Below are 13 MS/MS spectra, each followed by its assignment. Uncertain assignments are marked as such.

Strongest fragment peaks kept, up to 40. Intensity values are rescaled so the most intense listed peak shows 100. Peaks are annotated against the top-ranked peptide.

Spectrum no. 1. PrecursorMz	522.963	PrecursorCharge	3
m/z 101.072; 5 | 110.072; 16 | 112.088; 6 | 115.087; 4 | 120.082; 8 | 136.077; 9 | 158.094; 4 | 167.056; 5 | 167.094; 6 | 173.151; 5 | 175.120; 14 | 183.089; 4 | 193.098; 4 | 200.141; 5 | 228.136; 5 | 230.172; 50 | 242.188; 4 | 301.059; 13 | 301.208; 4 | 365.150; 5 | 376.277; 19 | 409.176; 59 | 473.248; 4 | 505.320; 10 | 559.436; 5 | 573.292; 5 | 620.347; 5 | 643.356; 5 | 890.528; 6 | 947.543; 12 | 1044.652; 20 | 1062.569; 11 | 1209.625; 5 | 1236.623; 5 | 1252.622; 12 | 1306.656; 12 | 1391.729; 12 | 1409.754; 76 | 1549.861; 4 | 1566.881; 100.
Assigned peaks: precursor at 1566.881, intact tag at 230.172, y1 at 376.277, b4 at 947.543, b5 at 1062.569, y2 at 505.320, a1 at 559.436, y3 at 620.347
Ranking:
#1 [+229.1629]-K[+229.1629]MNDDQ[+0.9840]K[+229.1629]: 0.45

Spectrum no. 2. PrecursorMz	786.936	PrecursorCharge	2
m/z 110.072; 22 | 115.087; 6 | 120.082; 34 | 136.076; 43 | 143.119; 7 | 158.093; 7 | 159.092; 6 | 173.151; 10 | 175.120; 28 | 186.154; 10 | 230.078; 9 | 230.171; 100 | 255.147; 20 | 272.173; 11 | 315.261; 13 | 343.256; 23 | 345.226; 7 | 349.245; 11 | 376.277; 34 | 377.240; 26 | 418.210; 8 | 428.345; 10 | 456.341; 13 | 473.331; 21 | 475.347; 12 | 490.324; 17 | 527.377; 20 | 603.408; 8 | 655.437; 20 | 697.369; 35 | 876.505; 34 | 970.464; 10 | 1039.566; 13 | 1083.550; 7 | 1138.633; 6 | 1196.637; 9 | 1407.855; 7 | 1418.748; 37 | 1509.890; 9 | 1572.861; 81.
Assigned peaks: intact tag at 230.171, precursor at 1572.861, imm. Y at 136.076, y5 at 697.369, b6 at 876.505, imm. F at 120.082, y1 at 175.120, b1 at 377.240, y2-NH3 at 255.147, b2 at 490.324, b7 at 1039.566, a1 at 349.245, y2 at 272.173, y8 at 970.464, y10 at 1196.637, b3 at 603.408, y3-NH3 at 418.210, y9 at 1083.550, y1-NH3 at 158.093, b8 at 1138.633
Ranking:
#1 [+229.1629]-FLLGTDYVYPR: 0.99

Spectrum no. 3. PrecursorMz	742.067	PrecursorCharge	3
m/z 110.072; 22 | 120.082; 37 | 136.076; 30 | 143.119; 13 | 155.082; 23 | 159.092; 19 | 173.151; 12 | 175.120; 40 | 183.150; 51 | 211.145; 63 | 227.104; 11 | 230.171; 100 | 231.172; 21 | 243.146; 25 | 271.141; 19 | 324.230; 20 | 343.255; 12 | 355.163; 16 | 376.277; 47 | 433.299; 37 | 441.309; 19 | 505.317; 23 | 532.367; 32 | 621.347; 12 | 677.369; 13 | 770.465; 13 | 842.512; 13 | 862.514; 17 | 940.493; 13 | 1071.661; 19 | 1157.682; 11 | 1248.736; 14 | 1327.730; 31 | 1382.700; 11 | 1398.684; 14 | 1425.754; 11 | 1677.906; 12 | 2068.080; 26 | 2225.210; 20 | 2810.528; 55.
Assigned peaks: intact tag at 230.171, y1 at 175.120, y14 at 1398.684, y8 at 842.512, b1 at 343.255, b12 at 1382.700
Ranking:
#1 [+229.1629]-IVVAVDGSSTSDLALGEAIR and a sodium ion in place of a proton (+21.982 Da), position not fixed by the fragments: 0.35

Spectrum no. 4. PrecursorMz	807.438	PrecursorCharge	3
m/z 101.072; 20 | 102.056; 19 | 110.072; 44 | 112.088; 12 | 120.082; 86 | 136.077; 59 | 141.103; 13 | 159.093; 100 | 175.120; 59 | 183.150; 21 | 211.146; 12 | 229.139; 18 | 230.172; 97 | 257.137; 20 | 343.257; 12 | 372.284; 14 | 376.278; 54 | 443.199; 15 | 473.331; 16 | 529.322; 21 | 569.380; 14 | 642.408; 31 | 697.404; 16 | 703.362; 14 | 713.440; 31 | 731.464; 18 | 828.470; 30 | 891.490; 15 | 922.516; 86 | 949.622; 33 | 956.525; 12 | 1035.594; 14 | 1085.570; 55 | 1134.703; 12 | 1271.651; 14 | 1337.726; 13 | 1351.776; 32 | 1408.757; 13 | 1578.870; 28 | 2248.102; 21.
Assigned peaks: imm. W at 159.093, intact tag at 230.172, y8 at 922.516, y1 at 175.120, b8 at 1085.570, imm. H at 110.072, b4 at 642.408, b5 at 713.440, b6 at 828.470, b3 at 529.322, internal-LP-CO at 183.150, imm. Q at 101.072, imm. E at 102.056, b9 at 1271.651, y9 at 1035.594, imm. R-NH3 at 112.088, internal-LP at 211.146, b7 at 956.525, b1 at 343.257
Ranking:
#1 [+229.1629]-LADLADQEWLLPEGHITLR via the M+1 peak: 0.90

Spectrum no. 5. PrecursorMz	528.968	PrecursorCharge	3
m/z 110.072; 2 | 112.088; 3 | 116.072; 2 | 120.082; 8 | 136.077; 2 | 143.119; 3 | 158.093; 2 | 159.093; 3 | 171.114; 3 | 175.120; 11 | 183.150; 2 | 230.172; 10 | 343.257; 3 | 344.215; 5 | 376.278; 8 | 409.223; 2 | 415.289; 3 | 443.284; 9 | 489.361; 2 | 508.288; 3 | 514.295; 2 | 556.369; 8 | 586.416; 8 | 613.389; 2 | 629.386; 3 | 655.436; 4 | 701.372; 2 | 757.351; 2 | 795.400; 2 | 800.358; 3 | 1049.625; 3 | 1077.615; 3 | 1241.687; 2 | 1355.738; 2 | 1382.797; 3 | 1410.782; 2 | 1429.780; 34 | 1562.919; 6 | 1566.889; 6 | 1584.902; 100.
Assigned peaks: precursor at 1584.902, y1 at 175.120, intact tag at 230.172, b2 at 443.284, b3 at 556.369, imm. F at 120.082, b1 at 344.215, b4 at 655.436, imm. R-NH3 at 112.088, a11 at 1382.797, a8 at 1049.625, y7-NH3 at 800.358, a2 at 415.289, b8 at 1077.615, y4 at 508.288, y1-NH3 at 158.093, b11 at 1410.782, y11 at 1241.687, y3 at 409.223
Ranking:
#1 [+229.1629]-NVLVIGTEVFSR + a sodium ion in place of a proton (+21.982 Da) (site open): 0.90

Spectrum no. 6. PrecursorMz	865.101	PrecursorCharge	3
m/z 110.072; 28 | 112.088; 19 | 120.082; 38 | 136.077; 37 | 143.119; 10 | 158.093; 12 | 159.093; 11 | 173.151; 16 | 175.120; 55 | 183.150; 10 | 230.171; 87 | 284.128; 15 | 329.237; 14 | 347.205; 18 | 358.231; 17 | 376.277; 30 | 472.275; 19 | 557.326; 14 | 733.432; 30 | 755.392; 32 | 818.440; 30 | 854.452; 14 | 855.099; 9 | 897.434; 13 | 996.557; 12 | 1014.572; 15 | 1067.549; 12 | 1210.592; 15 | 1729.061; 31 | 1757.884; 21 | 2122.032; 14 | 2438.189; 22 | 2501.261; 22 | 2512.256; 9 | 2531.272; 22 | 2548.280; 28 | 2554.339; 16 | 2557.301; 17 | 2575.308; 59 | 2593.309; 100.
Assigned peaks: precursor at 2593.309, intact tag at 230.171, y1 at 175.120, b5 at 755.392, y8 at 818.440, imm. R-NH3 at 112.088, b2 at 472.275, y3 at 347.205, b1 at 358.231, internal-PAD at 284.128, y21 at 2122.032, y1-NH3 at 158.093
Ranking:
#1 [+229.1629]-QNPADVAALSALEIDGVSVEATR plus a calcium ion in place of two protons (+37.947 Da), site not determined: 0.40

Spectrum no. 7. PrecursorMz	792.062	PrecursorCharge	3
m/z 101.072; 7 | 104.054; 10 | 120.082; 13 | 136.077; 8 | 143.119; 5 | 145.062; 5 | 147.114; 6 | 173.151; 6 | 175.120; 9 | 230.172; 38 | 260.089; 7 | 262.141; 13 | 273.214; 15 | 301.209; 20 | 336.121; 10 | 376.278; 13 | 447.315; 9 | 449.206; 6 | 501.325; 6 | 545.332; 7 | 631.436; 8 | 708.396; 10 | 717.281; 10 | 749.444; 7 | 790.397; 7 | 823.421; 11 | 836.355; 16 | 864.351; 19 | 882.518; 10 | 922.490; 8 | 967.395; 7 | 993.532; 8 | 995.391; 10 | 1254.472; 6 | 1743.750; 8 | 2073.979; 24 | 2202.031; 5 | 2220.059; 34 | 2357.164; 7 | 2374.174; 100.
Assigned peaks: precursor at 2374.174, intact tag at 230.172, y17 at 2073.979, b1 at 301.209, a1 at 273.214, y1 at 376.278, y2 at 447.315, b14 at 1743.750, y4 at 631.436, imm. Y at 136.077, b5 at 790.397, imm. Q at 101.072
Ranking:
#1 [+229.1629]-APNYDAASVQEAC[+57.0215]DAIAK[+229.1629] + a sodium ion in place of a proton (+21.982 Da) (site open): 0.40

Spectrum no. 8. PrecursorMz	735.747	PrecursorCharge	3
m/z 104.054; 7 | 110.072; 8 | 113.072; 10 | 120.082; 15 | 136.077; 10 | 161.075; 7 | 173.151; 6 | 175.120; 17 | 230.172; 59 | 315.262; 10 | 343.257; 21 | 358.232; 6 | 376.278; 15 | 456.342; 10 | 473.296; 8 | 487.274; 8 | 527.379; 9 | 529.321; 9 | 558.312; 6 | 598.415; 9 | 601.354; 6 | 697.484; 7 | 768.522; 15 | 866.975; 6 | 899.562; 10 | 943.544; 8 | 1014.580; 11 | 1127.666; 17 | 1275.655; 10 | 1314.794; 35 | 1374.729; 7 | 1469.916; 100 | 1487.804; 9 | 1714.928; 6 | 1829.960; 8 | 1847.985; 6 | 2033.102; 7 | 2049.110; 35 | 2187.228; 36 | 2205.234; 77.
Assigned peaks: precursor at 2205.234, intact tag at 230.172, y1 at 376.278, b9 at 1275.655, b11 at 1487.804, b2 at 487.274, b14 at 1829.960, y2-NH3 at 473.296, b10 at 1374.729, b1 at 358.232, y14 at 1847.985, y3-H2O at 601.354, b3 at 558.312
Ranking:
#1 [+229.1629]-QEAPLVLEQVLVENK[+229.1629] + a potassium ion in place of a proton (+37.956 Da) (site open): 0.40

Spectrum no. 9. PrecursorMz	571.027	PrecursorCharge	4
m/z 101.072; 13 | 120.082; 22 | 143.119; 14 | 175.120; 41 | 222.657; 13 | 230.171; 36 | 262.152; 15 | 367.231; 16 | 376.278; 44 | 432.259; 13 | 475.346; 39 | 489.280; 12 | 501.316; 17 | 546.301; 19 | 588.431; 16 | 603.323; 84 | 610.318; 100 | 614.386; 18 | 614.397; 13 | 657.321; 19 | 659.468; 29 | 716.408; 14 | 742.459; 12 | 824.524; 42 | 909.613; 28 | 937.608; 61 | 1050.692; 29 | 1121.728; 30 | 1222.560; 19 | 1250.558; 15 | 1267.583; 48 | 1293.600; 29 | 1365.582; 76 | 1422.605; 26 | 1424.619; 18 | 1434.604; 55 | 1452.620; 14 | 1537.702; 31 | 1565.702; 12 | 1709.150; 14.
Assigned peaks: b3 at 610.318, y7 at 603.323, b9 at 1365.582, b10-H2O at 1434.604, y1 at 175.120, intact tag at 230.171, a11 at 1537.702, imm. F at 120.082, y13++ at 657.321, y6 at 546.301, a10 at 1424.619, b1 at 367.231, y2 at 262.152, y8 at 716.408, b10 at 1452.620, imm. Q at 101.072, y4 at 432.259, b11 at 1565.702, y5 at 489.280
Ranking:
#1 [+229.1629]-HQDMLNPFDSLLGGGGLSR plus a calcium ion in place of two protons (+37.947 Da), site not determined: 0.90

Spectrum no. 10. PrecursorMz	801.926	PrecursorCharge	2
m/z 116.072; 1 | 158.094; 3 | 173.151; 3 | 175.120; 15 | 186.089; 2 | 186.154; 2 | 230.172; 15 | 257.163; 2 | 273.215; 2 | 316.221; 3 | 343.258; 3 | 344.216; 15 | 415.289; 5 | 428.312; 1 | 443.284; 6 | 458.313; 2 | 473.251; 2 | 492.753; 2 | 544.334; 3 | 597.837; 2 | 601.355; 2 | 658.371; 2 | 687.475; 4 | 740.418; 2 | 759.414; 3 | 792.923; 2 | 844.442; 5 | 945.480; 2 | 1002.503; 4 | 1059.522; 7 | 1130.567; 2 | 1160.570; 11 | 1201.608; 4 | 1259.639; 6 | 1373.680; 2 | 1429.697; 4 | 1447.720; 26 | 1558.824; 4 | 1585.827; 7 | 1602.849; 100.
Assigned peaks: precursor at 1602.849, intact tag at 230.172, y1 at 175.120, b1 at 344.216, y13 at 1160.570, y12 at 1059.522, b2 at 443.284, y14 at 1259.639, a2 at 415.289, b7 at 844.442, b9 at 1002.503, b11 at 1201.608, y1-NH3 at 158.094, b3 at 544.334, y8 at 759.414, a1 at 316.221, b5 at 658.371, b4 at 601.355, precursor-H2O++ at 792.923, y2-NH3 at 257.163, y11-H2O++ at 492.753, b10 at 1130.567, b8 at 945.480
Ranking:
#1 [+229.1629]-NVTGGGETGQAGAVR: 0.99

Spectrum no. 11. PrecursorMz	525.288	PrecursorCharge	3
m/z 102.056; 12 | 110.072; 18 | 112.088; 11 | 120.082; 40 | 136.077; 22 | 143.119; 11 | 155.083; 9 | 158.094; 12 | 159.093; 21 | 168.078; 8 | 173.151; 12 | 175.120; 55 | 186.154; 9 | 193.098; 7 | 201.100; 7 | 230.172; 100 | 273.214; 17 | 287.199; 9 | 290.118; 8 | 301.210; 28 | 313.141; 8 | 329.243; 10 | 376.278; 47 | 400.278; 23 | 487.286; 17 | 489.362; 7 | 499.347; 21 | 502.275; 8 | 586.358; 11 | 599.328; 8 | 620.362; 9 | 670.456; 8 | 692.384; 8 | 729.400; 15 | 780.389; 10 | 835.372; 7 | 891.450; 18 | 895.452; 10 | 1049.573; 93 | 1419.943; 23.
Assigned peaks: intact tag at 230.172, y1 at 175.120, imm. F at 120.082, b1 at 301.210, a1 at 273.214, b5 at 729.400, y1-NH3 at 158.094, imm. E at 102.056, imm. R-NH3 at 112.088, y6 at 599.328, y5 at 502.275
Ranking:
#1 [+229.1629]-AEVAEVFPGVNGR: 0.65

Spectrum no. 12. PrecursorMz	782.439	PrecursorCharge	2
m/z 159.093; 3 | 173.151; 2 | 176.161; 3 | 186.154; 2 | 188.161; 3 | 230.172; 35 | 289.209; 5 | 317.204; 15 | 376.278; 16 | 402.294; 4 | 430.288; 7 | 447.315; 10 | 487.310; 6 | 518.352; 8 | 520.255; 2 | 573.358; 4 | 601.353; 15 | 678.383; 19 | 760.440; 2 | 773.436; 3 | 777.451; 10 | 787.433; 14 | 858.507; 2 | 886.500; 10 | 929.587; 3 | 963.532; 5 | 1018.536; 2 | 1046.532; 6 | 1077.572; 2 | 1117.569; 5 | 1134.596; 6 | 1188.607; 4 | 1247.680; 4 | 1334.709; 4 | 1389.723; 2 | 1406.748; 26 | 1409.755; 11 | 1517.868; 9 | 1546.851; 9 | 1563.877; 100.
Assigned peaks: precursor at 1563.877, intact tag at 230.172, y4 at 678.383, y1 at 376.278, b4 at 601.353, b1 at 317.204, b5 at 787.433, y5 at 777.451, y2 at 447.315, b6 at 886.500, y3 at 518.352, b2 at 430.288, y8 at 1134.596, b3 at 487.310, b7 at 1046.532, y6 at 963.532, b8 at 1117.569, a1 at 289.209, a2 at 402.294, y9 at 1247.680, b9 at 1188.607, a4 at 573.358, imm. W at 159.093, precursor-H2O++ at 773.436, a7 at 1018.536, y7 at 1077.572, a6 at 858.507
Ranking:
#1 [+229.1629]-SLGNWVC[+57.0215]AAK[+229.1629]: 0.99

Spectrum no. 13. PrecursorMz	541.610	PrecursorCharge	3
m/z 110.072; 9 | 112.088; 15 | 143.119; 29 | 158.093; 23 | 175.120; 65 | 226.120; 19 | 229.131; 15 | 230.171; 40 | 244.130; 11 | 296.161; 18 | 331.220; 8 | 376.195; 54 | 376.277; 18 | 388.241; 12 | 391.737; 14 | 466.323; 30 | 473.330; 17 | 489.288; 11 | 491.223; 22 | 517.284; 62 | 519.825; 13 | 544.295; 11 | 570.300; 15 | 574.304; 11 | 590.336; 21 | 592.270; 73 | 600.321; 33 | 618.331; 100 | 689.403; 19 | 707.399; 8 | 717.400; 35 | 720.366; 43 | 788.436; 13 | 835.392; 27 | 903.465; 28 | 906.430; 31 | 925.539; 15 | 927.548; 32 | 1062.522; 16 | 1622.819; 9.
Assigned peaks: y1 at 175.120, b4 at 720.366, intact tag at 230.171, y8 at 903.465, b5 at 835.392, y1-NH3 at 158.093, b8 at 1062.522, imm. R-NH3 at 112.088, y7 at 788.436, precursor at 1622.819
Ranking:
#1 [+229.1629]-LFDDDVGAD[+57.0215]TIR: 0.25

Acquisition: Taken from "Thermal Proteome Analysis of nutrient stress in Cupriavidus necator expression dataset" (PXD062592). Material from Cupriavidus necator H16 was analysed. The digesting enzyme was trypsin. The data come from Q Exactive. Charge deconvolution was applied to those fragments whose charge was readable.